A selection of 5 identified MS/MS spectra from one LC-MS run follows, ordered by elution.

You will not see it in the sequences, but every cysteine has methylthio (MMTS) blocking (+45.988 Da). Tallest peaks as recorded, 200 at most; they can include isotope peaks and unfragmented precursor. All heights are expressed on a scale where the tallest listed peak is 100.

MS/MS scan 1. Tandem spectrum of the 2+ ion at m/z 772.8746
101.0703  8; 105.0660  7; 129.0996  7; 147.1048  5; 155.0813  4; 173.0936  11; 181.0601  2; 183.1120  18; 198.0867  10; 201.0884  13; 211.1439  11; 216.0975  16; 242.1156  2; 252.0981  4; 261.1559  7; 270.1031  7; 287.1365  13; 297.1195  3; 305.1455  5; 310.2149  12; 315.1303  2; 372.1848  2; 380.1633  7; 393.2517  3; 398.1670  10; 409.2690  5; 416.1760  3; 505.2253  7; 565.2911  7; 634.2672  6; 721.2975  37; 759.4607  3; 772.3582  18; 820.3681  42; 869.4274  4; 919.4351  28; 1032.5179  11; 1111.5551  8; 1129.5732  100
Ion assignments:
- 1129.5732: y10
- 820.3681: y7
- 721.2975: y6
- 919.4351: y8
- 216.0975: int. SQ
- 287.1365: int. ASQ
- 201.0884: b2
- 310.2149: int. PLV
- 1032.5179: y9
- 211.1439: int. PL
- 173.0936: a2
- 398.1670: b4-18
- 198.0867: int. SQ-18
- 1111.5551: y10-18
- 101.0703: Q immonium
- 505.2253: y4
- 565.2911: y10^2
- 261.1559: y2
- 634.2672: y5
- 416.1760: b4
- 372.1848: y3-18
Leading candidate: EASQPLVVSEDENK
Probability: 99%
Chemical formula: C64H105N17O27; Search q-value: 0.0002

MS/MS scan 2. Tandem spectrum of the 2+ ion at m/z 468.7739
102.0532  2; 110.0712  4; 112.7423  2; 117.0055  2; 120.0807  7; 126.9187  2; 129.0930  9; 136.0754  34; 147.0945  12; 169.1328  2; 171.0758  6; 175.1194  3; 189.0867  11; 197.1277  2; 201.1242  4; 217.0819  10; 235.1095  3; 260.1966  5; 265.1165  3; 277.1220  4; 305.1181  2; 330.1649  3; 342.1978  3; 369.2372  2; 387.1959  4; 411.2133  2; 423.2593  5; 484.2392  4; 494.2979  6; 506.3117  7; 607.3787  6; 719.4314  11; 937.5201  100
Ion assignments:
- 136.0754: Y immonium
- 189.0867: a2
- 217.0819: b2
- 607.3787: y5
- 494.2979: y4
- 260.1966: y2
- 423.2593: y3
- 330.1649: b3
Leading candidate: TDLIAYLK
Probability: 99%
Chemical formula: C44H73N9O13; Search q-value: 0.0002

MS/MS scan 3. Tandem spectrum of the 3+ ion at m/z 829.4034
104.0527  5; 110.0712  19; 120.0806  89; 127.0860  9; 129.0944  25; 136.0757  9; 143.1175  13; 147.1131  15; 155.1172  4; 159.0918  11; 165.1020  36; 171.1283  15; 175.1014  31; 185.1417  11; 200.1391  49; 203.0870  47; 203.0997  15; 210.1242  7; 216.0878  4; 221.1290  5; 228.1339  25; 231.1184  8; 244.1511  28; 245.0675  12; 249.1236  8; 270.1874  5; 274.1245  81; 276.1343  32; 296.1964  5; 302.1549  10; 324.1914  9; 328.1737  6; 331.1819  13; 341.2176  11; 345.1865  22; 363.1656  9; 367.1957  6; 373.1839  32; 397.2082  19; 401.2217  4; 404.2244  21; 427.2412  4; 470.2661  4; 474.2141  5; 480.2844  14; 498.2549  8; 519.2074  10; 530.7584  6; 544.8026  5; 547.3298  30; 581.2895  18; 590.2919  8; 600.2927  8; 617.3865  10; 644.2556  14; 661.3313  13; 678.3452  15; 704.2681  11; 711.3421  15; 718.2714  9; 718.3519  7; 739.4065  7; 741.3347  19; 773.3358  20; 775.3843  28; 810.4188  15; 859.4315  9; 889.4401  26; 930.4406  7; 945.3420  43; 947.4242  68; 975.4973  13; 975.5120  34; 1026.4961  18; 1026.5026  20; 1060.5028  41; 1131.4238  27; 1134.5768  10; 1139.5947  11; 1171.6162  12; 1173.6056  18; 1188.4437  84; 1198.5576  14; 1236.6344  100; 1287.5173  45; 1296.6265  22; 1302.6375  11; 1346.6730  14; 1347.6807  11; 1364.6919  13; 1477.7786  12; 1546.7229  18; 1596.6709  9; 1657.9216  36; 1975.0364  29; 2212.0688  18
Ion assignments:
- 947.4242: y9
- 1060.5028: y10
- 775.3843: y7
- 110.0712: H immonium
- 1546.7229: y14
- 2212.0688: y20-64
- 581.2895: b5
- 1173.6056: y11
- 147.1131: y1
- 1302.6375: y12
- 136.0757: Y immonium
- 324.1914: b3
- 718.3519: y6
- 530.7584: y10^2
- 296.1964: a3
- 104.0527: M immonium
- 474.2141: y9^2
Leading candidate: (pyro)-QVIEQM(ox)VIDEELLGDGHSYSPK
Probability: 90%
Chemical formula: C108H168N26O39S; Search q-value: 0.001
Probable co-eluting peptide: AMAVVGWGDECQGYK/2 at m/z 830.35, with b2 203.0870, b3 274.1245, y3 367.1957, y5 644.2556, y8 945.3420, y9 1131.4238, y10 1188.4437, y11 1287.5173

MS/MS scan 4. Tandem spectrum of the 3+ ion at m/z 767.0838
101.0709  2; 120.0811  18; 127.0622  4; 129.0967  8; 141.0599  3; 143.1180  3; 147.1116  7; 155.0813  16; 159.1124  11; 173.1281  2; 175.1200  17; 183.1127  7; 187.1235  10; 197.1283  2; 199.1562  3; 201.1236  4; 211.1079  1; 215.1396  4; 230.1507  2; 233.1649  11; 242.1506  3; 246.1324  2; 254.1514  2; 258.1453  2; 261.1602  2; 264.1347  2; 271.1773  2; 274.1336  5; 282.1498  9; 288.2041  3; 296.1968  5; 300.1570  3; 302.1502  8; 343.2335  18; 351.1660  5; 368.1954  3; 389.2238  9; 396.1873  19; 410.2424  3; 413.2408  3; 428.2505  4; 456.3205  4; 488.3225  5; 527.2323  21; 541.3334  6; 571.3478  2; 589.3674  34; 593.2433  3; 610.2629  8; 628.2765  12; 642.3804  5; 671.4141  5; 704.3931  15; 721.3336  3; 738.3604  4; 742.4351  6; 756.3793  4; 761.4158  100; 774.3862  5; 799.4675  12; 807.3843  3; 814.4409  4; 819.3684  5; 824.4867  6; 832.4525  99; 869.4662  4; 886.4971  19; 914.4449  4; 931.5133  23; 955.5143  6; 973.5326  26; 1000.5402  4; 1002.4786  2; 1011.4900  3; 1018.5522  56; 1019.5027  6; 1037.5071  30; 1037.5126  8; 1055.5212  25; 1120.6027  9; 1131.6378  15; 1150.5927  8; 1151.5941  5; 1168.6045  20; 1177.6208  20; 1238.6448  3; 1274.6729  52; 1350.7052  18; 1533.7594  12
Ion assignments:
- 761.4158: y7
- 832.4525: y8
- 1018.5522: y10
- 589.3674: y5
- 1037.5071: b10-18
- 1055.5212: b10
- 931.5133: y9
- 527.2323: b5
- 1168.6045: b11
- 396.1873: b4
- 1350.7052: b13-18
- 175.1200: y1
- 1131.6378: y11
- 704.3931: y6
- 628.2765: b6
- 1150.5927: b11-18
- 610.2629: b6-18
- 183.1127: a2
- 488.3225: y4
- 1151.5941: b11-18+i
- 201.1236: int. IS
- 1000.5402: y10-18
- 756.3793: b7
- 738.3604: b7-18
- 814.4409: y8-18
- 215.1396: int. TI
- 428.2505: int. TKPT
- 413.2408: int. PTTI
- 300.1570: int. PTT
- 368.1954: a4
- 288.2041: y2
- 230.1507: int. TK
- 264.1347: b3-18
- 197.1283: int. TI-18
- 271.1773: y2-17
- 254.1514: a3
- 101.0709: Q immonium
- 258.1453: int. SVA
- 173.1281: int. IS-28
- 211.1079: b2
Leading candidate: (pyro)-QVANMTKPTTIISVAGDTVTLR
Probability: 99%
Chemical formula: C99H171N27O33S; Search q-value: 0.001
Probable co-eluting peptide: FLPGFSSGASQLPVK/2 at m/z 767.92, with y1 147.1116, b2 261.1602, y3 343.2335, y4 456.3205, y6 671.4141, y8 799.4675, y9 886.4971, y10 973.5326, y11 1120.6027, y12 1177.6208, y13 1274.6729

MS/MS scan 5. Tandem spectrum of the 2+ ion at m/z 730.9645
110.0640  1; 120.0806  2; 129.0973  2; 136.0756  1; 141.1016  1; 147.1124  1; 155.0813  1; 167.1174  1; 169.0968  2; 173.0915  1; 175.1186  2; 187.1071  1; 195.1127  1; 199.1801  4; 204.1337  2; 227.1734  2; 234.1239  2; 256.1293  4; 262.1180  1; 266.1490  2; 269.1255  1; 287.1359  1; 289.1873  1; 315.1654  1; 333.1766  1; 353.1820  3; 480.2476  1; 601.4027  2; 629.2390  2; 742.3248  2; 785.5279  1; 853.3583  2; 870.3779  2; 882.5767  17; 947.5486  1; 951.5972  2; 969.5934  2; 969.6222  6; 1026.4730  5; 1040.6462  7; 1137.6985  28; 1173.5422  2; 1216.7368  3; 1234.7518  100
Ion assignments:
- 1234.7518: y12
- 1137.6985: y11
- 882.5767: y8
- 1040.6462: y10
- 256.1293: int. PAS
- 199.1801: a2
- 353.1820: int. PPAS
- 1216.7368: y12-18
- 227.1734: b2
- 169.0968: int. PA
- 175.1186: y1
- 601.4027: y5
- 266.1490: int. PPA
- 951.5972: y9-18
- 141.1016: int. PA-28
- 785.5279: y7
- 195.1127: int. PP
- 947.5486: b10
- 167.1174: int. PP-28
Leading candidate: ILPPASPALSLILR
Probability: 99%
Chemical formula: C69H121N17O17; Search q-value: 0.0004
Probable co-eluting peptide: ATNFGVQLCFEGK/2 at m/z 730.34, with y1 147.1124, b2 173.0915, y2 204.1337, b3 287.1359, y3 333.1766, y4 480.2476, y5 629.2390, y6 742.3248, y9 1026.4730, y10 1173.5422

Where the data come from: This sample is of Acipenser baerii origin. Comparative proteomic study of eggs and ovarian fluid collected from the same five hormonally stimulated Siberian sturgeon females in the spawning season. The aim was to characterise the protein composition of both materials and identify differentially abundant proteins and their functions. Protein digestion was performed with trypsin. The instrument in this experiment was Orbitrap Exploris 480.